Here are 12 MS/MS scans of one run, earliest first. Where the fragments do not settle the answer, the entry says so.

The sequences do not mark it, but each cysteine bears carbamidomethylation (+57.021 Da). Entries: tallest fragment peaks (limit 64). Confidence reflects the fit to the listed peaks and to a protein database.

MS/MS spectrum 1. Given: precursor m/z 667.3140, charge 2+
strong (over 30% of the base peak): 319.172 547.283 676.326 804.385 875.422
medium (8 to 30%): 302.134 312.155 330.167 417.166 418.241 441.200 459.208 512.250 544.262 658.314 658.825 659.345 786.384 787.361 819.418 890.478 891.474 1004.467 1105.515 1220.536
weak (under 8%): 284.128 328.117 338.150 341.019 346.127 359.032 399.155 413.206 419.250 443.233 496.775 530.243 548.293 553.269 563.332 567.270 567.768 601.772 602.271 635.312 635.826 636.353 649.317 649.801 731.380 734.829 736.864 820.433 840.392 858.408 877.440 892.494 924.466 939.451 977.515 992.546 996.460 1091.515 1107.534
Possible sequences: {"LDTEAQEEVSGR": "99%"}
Precursor error: -1.7 ppm
Annotated peaks:
319.17,y3
418.24,y4
547.28,y5
676.33,y6
804.39,y7
875.42,y8
1004.47,y9
1105.52,y10
1220.54,y11
330.17,b3
459.21,b4
530.24,b5
786.38,y7-H2O
544.26,y10-H2O++
601.77,y11-H2O++
312.16,b3-H2O
441.20,b4-H2O
302.13,int. TEA
328.12,int. DTE-H2O
346.13,int. DTE
602.27,y11-H2O++ 13C

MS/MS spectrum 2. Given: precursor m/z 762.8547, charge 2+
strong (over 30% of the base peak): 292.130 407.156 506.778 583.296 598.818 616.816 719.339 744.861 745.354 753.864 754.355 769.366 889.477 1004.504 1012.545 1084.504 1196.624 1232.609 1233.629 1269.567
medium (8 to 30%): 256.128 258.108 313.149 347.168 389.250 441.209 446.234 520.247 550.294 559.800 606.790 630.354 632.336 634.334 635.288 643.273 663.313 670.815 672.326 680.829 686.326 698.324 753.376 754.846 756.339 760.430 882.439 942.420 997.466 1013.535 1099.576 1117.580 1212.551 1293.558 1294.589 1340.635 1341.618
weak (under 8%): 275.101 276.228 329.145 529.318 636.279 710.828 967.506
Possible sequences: {"SPAGQSDIADHVDGR": "99%"}
Precursor error: -1.0 ppm
Annotated peaks:
347.17,y3
446.23,y4
583.30,y5
698.32,y6
769.37,y7
882.44,y8
997.47,y9
1084.50,y10
1212.55,y11
606.79,y11++
1269.57,y12
635.29,y12++
1340.64,y13
670.82,y13++
719.34,y14++
256.13,b3
313.15,b4
441.21,b5
643.27,b7
756.34,b8
942.42,b10
1293.56,b13
710.83,y14-NH3++
753.86,parent-H2O++
754.36,parent-NH3++
Probably mixed in: YQDIDEKNETLR, 2+, precursor 762.37. Ions: b2 292.13, y3 389.25, b3 407.16, y5 632.34, y6 760.43, y7 889.48, y8 1004.50, y9 1117.58, y10 1232.61

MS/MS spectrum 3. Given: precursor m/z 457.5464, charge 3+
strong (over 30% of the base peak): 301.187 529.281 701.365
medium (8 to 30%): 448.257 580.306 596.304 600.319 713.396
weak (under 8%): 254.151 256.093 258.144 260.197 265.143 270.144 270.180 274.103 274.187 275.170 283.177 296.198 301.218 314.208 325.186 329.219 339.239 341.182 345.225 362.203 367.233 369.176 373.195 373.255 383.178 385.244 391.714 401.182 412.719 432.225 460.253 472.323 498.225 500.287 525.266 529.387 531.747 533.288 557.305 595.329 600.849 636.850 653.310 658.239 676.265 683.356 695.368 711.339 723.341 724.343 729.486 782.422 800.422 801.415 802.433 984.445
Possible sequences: {"ADSIECVAYSQK": "90%"}
Precursor error: -0.7 ppm
Annotated peaks:
275.17,y2
362.20,y3
525.27,y4
596.30,y5
695.37,y6
984.45,y8
274.10,b3
676.27,b6
258.14,y2-NH3
256.09,b3-H2O
369.18,b4-H2O

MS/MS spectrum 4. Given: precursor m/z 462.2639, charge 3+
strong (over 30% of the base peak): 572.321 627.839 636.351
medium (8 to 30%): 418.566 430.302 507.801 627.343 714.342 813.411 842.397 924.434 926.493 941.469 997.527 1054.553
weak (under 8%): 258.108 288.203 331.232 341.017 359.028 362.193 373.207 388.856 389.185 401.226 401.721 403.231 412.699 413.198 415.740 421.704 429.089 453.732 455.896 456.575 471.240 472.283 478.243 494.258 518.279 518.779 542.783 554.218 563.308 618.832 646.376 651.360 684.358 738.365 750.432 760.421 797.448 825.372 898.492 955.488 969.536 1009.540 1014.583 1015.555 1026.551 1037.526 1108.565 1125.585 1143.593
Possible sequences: {"IQEAIREDVIAK": "99%"}
Precursor error: -1.7 ppm
Annotated peaks:
331.23,y3
430.30,y4
415.74,y7++
472.28,y8++
507.80,y9++
572.32,y10++
636.35,y11++
955.49,b8
478.24,b8++
1054.55,b9
627.34,y11-H2O++
627.84,y11-NH3++
1037.53,b9-NH3
518.78,b9-H2O++
1026.55,a9
258.11,int. QE

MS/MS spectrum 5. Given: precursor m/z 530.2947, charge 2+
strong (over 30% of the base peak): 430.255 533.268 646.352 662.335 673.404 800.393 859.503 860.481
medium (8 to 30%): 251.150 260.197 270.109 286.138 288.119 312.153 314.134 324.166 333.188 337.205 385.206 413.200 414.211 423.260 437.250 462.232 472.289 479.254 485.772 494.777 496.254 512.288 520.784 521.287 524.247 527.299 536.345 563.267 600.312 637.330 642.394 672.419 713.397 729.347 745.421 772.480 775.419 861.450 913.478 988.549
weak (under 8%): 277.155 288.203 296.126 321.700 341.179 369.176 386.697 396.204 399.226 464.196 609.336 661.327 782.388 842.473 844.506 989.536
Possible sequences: {"AESVHLYLK": "99%"}
Precursor error: -1.1 ppm
Annotated peaks:
260.20,y2
423.26,y3
536.35,y4
673.40,y5
337.21,y5++
859.50,y7
430.26,y7++
988.55,y8
494.78,y8++
288.12,b3
524.25,b5
637.33,b6
800.39,b7
913.48,b8
842.47,y7-NH3
485.77,y8-H2O++
270.11,b3-H2O
369.18,b4-H2O
782.39,b7-H2O
496.25,a5
609.34,a6
521.29,parent-H2O++
251.15,int. HL
277.16,int. LY
324.17,int. SVH
414.21,int. HLY
437.25,int. SVHL
527.30,int. HLYL

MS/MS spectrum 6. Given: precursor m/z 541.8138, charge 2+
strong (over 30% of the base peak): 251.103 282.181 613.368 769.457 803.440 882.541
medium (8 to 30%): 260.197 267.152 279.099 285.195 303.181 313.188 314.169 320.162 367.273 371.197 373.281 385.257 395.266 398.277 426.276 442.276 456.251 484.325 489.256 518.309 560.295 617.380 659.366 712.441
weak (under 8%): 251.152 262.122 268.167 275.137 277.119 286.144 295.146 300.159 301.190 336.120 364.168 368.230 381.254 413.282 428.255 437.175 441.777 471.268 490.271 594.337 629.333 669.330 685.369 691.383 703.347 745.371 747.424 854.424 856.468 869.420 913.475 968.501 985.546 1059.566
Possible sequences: {"AELGVEVPLR": "99%"}
Precursor error: -0.1 ppm
Annotated peaks:
385.26,y3
484.33,y4
613.37,y5
712.44,y6
769.46,y7
882.54,y8
441.78,y8++
314.17,b3
371.20,b4
368.23,y3-NH3
Probably mixed in: DYGEVPFVR, 2+, precursor 541.27. Ions: b2 279.10, b3 336.12, y4 518.31, y5 617.38, y7 803.44

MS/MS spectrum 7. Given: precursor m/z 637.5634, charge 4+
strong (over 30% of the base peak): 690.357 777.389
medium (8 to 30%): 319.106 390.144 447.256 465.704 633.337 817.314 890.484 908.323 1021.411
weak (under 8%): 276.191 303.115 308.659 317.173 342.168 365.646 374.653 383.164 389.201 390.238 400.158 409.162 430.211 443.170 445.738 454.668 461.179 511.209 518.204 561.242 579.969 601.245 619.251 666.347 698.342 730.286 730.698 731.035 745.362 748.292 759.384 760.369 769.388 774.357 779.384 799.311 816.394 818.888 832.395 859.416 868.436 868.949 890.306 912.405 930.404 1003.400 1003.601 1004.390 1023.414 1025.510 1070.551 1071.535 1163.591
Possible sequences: {"ELDPDIEPHERFPIPAAEMNAR": "60%"}
Annotated peaks:
859.42,y8
430.21,y8++
868.44,y15++
698.34,y18+++
730.70,y19+++
779.38,b13-H2O++
731.04,y19+++ 13C

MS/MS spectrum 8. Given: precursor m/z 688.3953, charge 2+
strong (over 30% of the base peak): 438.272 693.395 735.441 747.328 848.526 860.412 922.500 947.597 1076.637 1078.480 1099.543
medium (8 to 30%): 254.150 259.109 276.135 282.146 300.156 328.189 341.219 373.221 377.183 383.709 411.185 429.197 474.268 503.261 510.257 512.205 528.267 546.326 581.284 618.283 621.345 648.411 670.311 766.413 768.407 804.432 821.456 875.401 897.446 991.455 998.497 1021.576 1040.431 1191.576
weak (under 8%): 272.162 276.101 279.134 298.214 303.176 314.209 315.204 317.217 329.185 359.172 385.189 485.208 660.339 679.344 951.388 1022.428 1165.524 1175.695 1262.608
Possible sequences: {"EAVEVLSPLPPPK": "99%"}
Precursor error: +0.1 ppm
Annotated peaks:
341.22,y3
438.27,y4
648.41,y6
735.44,y7
848.53,y8
947.60,y9
1076.64,y10
300.16,b3
429.20,b4
528.27,b5
282.15,b3-H2O
411.19,b4-H2O
510.26,b5-H2O
272.16,a3
328.19,int. VEV
Probably mixed in: YGYQTGPDSAVTQFTQVAK, 3+, precursor 687.67. Ions: y3 317.22, y5 546.33, y6 693.40, y7 821.46, y8 922.50, y9 1021.58, b10 1040.43

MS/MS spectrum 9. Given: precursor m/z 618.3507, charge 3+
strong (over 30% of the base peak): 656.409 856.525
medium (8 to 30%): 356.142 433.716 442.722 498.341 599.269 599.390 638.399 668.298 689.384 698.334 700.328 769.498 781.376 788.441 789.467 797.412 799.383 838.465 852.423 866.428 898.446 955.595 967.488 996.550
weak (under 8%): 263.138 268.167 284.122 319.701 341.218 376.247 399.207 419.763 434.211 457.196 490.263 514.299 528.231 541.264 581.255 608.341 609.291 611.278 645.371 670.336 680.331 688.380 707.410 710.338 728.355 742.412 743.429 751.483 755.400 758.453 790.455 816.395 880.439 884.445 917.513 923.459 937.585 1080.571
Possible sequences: {"VTPEETAAVVSIGTPLLR": "90%"}
Precursor error: -0.2 ppm
Annotated peaks:
498.34,y4
599.39,y5
656.41,y6
769.50,y7
856.53,y8
955.60,y9
728.36,b7
799.38,b8
898.45,b9
638.40,y6-H2O
319.70,y6-H2O++
751.48,y7-H2O
376.25,y7-H2O++
419.76,y8-H2O++
937.59,y9-H2O
710.34,b7-H2O
781.38,b8-H2O
880.44,b9-H2O
341.22,int. AAVV
457.20,int. TPEE
528.23,int. PEETA
599.27,int. PEETAA
Probably mixed in: AAYGAVPDALAALGYDSAR, 3+, precursor 617.98. Ions: y5 611.28, y6 668.30, b9 816.40, y8 852.42, y9 923.46

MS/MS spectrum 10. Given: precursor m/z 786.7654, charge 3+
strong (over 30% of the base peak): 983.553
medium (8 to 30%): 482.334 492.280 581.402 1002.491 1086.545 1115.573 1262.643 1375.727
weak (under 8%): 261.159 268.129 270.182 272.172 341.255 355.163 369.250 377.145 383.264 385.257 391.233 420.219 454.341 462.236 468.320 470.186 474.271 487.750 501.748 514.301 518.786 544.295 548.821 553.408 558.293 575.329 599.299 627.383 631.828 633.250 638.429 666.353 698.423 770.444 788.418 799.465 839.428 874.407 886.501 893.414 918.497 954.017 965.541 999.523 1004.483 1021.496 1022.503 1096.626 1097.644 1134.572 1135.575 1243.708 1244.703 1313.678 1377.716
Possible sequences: {"AGLKPQEDYLFIPSTALELPR": "99%"}
Precursor error: +4.8 ppm
Annotated peaks:
272.17,y2
385.26,y3
514.30,y4
627.38,y5
698.42,y6
799.47,y7
886.50,y8
983.55,y9
492.28,y9++
1096.63,y10
548.82,y10++
1243.71,y11
839.43,b8
420.22,b8++
1002.49,b9
501.75,b9++
1115.57,b10
558.29,b10++
1262.64,b11
631.83,b11++
1375.73,b12
391.23,y7-H2O++
965.54,y9-H2O
261.16,int. LF
355.16,int. PQE
470.19,int. PQED
633.25,int. PQEDY

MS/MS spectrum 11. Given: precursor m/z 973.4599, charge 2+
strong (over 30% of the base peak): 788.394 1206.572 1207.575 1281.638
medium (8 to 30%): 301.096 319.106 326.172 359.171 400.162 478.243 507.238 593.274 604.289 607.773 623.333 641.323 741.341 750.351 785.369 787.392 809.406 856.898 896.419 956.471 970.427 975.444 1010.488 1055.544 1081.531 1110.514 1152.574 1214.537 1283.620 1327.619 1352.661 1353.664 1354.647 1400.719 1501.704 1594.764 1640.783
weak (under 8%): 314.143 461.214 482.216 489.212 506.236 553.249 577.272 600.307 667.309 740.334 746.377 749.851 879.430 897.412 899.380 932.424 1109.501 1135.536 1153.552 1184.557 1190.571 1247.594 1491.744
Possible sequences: {"FSPNFFPPEEMTFVEK": "90%"}
Precursor error: +4.3 ppm
Annotated peaks:
623.33,y5
1109.50,y9
1206.57,y10
1353.66,y11
593.27,b5
740.33,b6
1207.58,y10 13C

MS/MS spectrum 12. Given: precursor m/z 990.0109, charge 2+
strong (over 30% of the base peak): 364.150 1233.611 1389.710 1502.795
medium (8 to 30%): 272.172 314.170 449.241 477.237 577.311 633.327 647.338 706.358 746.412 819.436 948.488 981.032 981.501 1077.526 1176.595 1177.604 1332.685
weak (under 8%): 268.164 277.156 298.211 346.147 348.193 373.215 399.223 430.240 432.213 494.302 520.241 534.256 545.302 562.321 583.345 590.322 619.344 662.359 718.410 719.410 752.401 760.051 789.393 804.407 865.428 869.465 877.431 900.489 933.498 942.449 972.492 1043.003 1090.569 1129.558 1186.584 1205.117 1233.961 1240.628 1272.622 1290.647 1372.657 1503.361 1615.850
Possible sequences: {"YAEILGVGVEELEFGTPR": "99%"}
Precursor error: +1.3 ppm
Annotated peaks:
272.17,y2
373.22,y3
430.24,y4
577.31,y5
706.36,y6
819.44,y7
948.49,y8
1077.53,y9
1176.60,y10
1233.61,y11
1332.69,y12
1389.71,y13
1502.80,y14
1615.85,y15
364.15,b3
477.24,b4
590.32,b5
647.34,b6
746.41,b7
1372.66,y13-NH3
449.24,a4
619.34,a6
981.50,parent-NH3++
314.17,int. AEI
1177.60,y10 13C

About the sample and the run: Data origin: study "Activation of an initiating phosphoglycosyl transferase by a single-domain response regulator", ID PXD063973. In terms of species, the sample is from Myxococcus xanthus DK 1622. The sample: strain: DK1622 background; material: cells. Protease used: trypsin. Tandem mass spectra were obtained on Orbitrap Exploris 480 by means of HCD fragmentation.